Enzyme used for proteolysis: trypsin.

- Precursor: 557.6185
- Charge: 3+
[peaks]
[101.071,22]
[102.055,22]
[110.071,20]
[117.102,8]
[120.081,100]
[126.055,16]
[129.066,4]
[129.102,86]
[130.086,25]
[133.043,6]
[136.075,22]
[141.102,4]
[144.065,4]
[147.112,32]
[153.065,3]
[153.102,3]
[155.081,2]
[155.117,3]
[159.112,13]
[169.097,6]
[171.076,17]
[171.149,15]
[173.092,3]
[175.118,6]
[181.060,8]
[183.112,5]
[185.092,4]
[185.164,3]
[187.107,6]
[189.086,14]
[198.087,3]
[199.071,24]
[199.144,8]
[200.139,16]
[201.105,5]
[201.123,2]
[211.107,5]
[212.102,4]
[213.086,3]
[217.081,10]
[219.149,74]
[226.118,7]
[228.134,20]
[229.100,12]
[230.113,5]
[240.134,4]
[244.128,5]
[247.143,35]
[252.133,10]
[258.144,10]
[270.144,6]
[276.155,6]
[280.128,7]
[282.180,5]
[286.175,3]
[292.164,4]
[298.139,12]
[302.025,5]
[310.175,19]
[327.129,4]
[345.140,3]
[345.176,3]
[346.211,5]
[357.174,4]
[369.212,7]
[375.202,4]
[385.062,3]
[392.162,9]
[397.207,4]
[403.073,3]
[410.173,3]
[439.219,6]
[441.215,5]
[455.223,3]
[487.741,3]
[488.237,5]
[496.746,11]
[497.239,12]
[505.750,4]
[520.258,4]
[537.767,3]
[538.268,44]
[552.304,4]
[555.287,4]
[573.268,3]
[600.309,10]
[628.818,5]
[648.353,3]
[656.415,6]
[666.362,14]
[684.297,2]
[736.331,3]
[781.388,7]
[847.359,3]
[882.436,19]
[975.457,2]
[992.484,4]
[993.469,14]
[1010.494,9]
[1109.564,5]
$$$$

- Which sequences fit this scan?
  {"ESVVFVQTDKPMYK": "99%"}

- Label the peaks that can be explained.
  {"Q immonium": 101.071, "a1": 102.055, "F immonium": 120.081, "y1-18": 129.102, "y1-17": 130.086, "Y immonium": 136.075, "y1": 147.112, "internal SV-28": 159.112, "internal SV-18": 169.097, "internal VV-28": 171.149, "internal SV": 187.107, "a2": 189.086, "b2-18": 199.071, "internal VV": 199.144, "internal VQ-28": 200.139, "internal PM-28": 201.105, "internal QT-18": 212.102, "b2": 217.081, "internal VF-28": 219.149, "internal VQ": 228.134, "internal PM": 229.100, "internal QT": 230.113, "internal DK": 244.128, "internal VF": 247.143, "internal SVV": 286.175, "y2-18": 292.164, "b3-18": 298.139, "y2": 310.175, "internal QTD-18": 327.129, "internal QTD": 345.140, "internal TDK": 345.176, "internal VVF": 346.211, "internal FVQ": 375.202, "internal PMY": 392.162, "b4-18": 397.207, "y3": 441.215, "y8-18^2": 496.746, "y8-17^2": 497.239, "y8^2": 505.750, "y4-18": 520.258, "y4": 538.268, "y9^2": 555.287, "y10^2": 628.818, "y5": 666.362, "y6": 781.388, "y7": 882.436, "y8-18": 992.484, "y8-17": 993.469, "y8": 1010.494, "y9": 1109.564}

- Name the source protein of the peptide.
  Alpha-1-inhibitor 3 (A1i3, P14046), residues 126 to 139; it is shared, with other genes numbering 3.

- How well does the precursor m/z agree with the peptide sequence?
  The calculated value is m/z 557.6201, and the resulting error is -2.9 ppm.

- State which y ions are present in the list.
  y1, y2, y3, y4, y5, y6, y7, y8, y9 and y10.

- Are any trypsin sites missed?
  None were missed.